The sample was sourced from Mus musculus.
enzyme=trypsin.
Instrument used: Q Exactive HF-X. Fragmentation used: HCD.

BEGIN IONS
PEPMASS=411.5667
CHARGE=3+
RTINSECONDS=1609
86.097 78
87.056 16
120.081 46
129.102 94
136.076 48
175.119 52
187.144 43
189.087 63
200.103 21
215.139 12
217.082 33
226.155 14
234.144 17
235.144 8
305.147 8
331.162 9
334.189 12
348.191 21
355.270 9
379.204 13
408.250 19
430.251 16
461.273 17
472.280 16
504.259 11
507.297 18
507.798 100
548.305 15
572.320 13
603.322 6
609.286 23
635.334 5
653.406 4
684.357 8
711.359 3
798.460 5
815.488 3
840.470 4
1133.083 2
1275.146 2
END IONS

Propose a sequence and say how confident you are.
KLLENSSLNSK
ID confidence: very strong

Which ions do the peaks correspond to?
- y1-H2O, 129.10
- immonium L/I, 86.10
- y3, 348.19
- y4, 461.27
- y2, 234.14
- immonium N, 87.06
- y5, 548.31
- b6-H2O++, 334.19
- y3-NH3, 331.16
- b3, 355.27
- y6, 635.33

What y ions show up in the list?
y2, y3, y4, y5 and y6.

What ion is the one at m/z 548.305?
The peak at m/z 548.305 is the ion y5, which here means the last 5 residues (SLNSK), charge 1+.

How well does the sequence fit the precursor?
From the calculated m/z, 411.5663, an error of +0.9 ppm follows.